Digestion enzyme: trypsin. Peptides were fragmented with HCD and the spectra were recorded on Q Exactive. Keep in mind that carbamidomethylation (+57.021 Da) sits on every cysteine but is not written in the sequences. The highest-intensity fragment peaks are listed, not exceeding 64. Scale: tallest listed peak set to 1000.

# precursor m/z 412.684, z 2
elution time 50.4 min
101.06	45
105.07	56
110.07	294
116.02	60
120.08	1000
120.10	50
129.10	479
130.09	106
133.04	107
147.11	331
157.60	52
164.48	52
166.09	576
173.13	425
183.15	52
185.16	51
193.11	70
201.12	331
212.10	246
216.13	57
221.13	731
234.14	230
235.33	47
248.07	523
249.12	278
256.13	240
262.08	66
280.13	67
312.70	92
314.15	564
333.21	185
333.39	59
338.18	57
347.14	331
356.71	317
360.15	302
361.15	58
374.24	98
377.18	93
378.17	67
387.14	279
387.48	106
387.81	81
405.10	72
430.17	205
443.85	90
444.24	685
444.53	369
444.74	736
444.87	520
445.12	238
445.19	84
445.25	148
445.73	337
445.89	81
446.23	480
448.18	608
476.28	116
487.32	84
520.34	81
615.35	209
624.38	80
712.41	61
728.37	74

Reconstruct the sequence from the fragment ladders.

In neutral form, the 2+ precursor at m/z 412.684 has a mass of 823.353 Da.

y ladder as read from the C-terminus, with water plus a proton (19.018) as the base:
y1 166.09: +147.07 = F
y2 280.13: +114.04 = N
y3 377.18: +97.05 = P
Final y -> MH+: 447.18 = a gap (residues unknown)

b ions read from the N-terminal end; the starting point is a proton (1.007):
b2 248.07: +247.06 = maybe C(+57.02) + S; order not shown
b3 347.14: +99.07 = V
b4 448.18: +101.04 = T
Gap from the last b ion to MH+ - H2O: 358.17 = a gap (residues unknown)

Reading, N- to C-terminus: {247.06}VTPNF (unresolved stretches are given as masses).

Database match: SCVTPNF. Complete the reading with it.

- SC[Carbamidomethyl]: calculated 247.063, observed 247.06
Total: 823.353 Da calculated, 823.353 Da from the precursor.

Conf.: strong, 95%
Assignments: immonium F = 120.08, b4 = 448.18, y1 = 166.09, b2 = 248.07, b3 = 347.14, y3-NH3 = 360.15, b4-H2O = 430.17, immonium C(cam) = 133.04, y3 = 377.18, y2 = 280.13, int. CVT = 361.15